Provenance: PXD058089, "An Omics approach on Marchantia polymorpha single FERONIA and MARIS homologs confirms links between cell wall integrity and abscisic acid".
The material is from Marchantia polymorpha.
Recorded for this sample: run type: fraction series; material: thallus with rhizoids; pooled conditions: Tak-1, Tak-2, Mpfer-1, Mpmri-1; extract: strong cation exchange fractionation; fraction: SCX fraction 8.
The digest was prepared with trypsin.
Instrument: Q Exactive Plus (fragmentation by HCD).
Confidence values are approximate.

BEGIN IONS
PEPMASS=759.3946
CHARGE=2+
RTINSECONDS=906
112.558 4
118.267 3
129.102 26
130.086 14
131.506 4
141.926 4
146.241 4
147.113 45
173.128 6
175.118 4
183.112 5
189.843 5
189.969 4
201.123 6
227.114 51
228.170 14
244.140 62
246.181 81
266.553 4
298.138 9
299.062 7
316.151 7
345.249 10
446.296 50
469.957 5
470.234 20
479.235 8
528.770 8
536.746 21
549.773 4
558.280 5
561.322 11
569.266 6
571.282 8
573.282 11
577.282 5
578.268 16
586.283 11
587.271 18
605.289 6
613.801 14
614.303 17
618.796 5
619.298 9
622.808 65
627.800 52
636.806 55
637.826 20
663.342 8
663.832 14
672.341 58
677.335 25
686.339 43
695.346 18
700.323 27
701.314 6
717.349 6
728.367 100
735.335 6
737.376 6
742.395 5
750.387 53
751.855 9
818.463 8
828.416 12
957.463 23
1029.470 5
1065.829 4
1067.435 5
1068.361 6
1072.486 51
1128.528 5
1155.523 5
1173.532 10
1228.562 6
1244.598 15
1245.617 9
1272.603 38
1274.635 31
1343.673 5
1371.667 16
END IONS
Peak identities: 129.102 y1-H2O, 130.086 y1-NH3, 147.113 y1, 173.128 internal-TV-CO, 183.112 internal-TV-H2O, 201.123 internal-TV, 227.114 b2-NH3, 228.170 y2-H2O, 244.140 b2, 246.181 y2, 298.138 internal-DTV-H2O, 316.151 internal-DTV, 345.249 y3, 446.296 y4, 470.234 b4, 479.235 b8^2+, 536.746 b9^2+, 561.322 y5, 571.282 b5, 578.268 b10-H2O^2+, 587.271 b10^2+, 627.800 b11-H2O^2+, 636.806 b11^2+, 637.826 y11^2+, 677.335 b12-H2O^2+, 686.339 b12^2+, 700.323 b6, 750.387 precursor-H2O^2+, 818.463 y7, 828.416 b7, 957.463 b8, 1072.486 b9, 1155.523 b10-H2O, 1173.532 b10, 1272.603 b11, 1274.635 y11, 1343.673 a12, 1371.667 b12
Best candidate: SRPETEKEDTVVK [99%]
PTMs: none; Chemical formula: C63H108N18O25; Monoisotopic mass: 1516.7733 Da; Error: +0.9 ppm; Intensity explained: 66%; Cleavages seen: 10 of 12; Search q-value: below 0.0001; Order not fixed by the main ion series: S1-R2, P3-E4